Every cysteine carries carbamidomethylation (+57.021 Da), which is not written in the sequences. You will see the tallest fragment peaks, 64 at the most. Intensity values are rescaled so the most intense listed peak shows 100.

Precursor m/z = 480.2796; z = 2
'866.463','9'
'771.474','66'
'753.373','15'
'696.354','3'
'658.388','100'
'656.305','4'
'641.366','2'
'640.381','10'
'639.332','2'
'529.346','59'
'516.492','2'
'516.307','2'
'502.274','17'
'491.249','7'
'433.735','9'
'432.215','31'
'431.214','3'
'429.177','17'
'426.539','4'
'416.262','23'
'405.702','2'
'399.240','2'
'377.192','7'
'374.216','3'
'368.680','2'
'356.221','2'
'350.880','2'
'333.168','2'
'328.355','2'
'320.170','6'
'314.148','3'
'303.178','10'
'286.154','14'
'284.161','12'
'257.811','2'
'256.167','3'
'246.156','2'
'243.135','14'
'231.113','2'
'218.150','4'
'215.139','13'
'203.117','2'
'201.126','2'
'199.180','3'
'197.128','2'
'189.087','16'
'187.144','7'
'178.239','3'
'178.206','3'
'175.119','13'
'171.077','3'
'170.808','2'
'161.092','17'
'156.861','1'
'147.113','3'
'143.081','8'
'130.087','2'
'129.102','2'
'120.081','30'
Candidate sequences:
* STIEILQR: 99%
Mods: none; Monoisotopic mass: 958.5447 Da; Precursor mass error: -0.1 ppm; Bond coverage: 6 of 7
Fragment annotation: a2 161.092; b2-H2O 171.077; y1 175.119; int. TI-CO 187.144; b2 189.087; int. TI-H2O 197.128; int. TI 215.139; int. IE 243.135; b3-H2O 284.161; y2-NH3 286.154; y2 303.178; int. IEI 356.221; y3 416.262; b4 431.214; y4 529.346; y5-H2O 640.381; y5-NH3 641.366; y5 658.388; y6 771.474

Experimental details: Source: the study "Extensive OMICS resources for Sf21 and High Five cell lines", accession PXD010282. The study covers Spodoptera frugiperda and Trichoplusia ni. Recorded for this sample: strain: High Five; material: cells; extract: tryptic peptides, high pH reversed-phase prefractionated; method: MaxQuant Andromeda peak list, HCD FTMS. Digestion of the proteins employed trypsin. Fragments with a clear isotope pattern were recalculated as singly charged ions.